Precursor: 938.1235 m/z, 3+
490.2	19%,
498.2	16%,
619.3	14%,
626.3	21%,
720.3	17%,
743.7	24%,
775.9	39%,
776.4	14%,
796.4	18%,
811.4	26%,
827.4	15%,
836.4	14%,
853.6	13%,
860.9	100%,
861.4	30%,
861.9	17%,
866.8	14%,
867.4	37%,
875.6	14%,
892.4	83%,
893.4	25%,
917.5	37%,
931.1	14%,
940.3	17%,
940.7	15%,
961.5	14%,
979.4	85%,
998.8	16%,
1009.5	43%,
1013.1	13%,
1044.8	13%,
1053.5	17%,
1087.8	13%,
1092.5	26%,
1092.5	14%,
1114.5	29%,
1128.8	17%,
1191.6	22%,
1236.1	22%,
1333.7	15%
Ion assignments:
490.2 y4
619.3 y5
626.3 b6
775.9 b16 2+
796.4 b8
811.4 b17 2+
860.9 b18 2+
867.4 b9
892.4 y8
893.4 y8 isotope
917.5 b19 2+
961.5 b20 2+ or y9-H2O
979.4 y9
1009.5 y20 2+
1053.5 b10
1092.5 y10
1191.6 y11
1333.7 y13
Matches: {"GINPDEAVAWGAAVQAAVLSGESELDDK": "probable, 90%"}
Mods: none; Chemical formula: C121H190N32O45; Calculated mass: 2811.3563 Da; Error: -2.7 ppm; Explained intensity: 63%; From protein: Heat shock 70 kDa protein (HSPA-5, A0AA51YE97); Position in protein: 386-413; Observed mass: 2811.349 Da

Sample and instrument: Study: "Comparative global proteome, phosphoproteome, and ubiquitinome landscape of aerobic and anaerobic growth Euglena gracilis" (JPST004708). The sample was taken from Euglena gracilis. The sample: strain: NIES-48; material: cells; treatment: aerobic; medium: nitrogen-free modified Cramer-Myers medium pH 3.5; extract: K-epsilon-GG ubiquitin remnant peptide enrichment; method: timsTOF HT, 60 min gradient, DDA. The proteins underwent trypsin digestion. Fragment tolerance: 0.5 m/z.